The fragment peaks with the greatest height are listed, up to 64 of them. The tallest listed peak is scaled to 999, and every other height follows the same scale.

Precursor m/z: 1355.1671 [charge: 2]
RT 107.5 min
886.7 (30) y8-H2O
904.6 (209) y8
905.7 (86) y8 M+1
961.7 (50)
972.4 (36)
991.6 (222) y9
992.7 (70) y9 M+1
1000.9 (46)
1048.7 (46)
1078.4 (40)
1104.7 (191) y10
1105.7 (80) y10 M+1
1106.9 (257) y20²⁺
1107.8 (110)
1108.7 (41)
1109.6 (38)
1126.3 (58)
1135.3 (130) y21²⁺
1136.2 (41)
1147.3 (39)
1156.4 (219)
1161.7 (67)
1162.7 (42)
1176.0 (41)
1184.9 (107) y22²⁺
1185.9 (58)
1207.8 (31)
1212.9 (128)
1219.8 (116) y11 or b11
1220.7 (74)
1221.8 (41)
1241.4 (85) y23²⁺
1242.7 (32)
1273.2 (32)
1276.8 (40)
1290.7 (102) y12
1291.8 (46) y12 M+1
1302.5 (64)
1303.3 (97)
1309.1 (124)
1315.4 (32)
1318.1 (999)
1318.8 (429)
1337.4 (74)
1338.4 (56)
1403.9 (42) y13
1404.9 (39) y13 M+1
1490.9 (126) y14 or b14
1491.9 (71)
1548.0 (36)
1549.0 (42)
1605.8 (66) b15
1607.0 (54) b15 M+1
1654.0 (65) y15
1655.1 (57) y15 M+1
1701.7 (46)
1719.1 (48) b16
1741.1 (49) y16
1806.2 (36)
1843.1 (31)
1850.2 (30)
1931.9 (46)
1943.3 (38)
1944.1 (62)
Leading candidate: EVIVGPD[Carbamidomethyl]TTSYSLADLSPSTHYTAK (0.25) or [Carbamidomethyl]-EVIVGPDTTSYSLADLSPSTHYTAK (0.25) or E[Carbamidomethyl]VIVGPDTTSYSLADLSPSTHYTAK (0.20)
Same sequence; the site is what is uncertain.

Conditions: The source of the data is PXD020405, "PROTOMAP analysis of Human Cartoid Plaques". The origin of the sample is Homo sapiens. Sample conditions: material: carotid atherosclerotic plaque tissue; clinical group: carotid atherosclerosis; method: SDS-PAGE in-gel tryptic digest, label-free LC-MS/MS; fraction: gel band 1. Digested with trypsin. Peptides were fragmented with CID. MS2 resolution: low (0.5 m/z tolerance).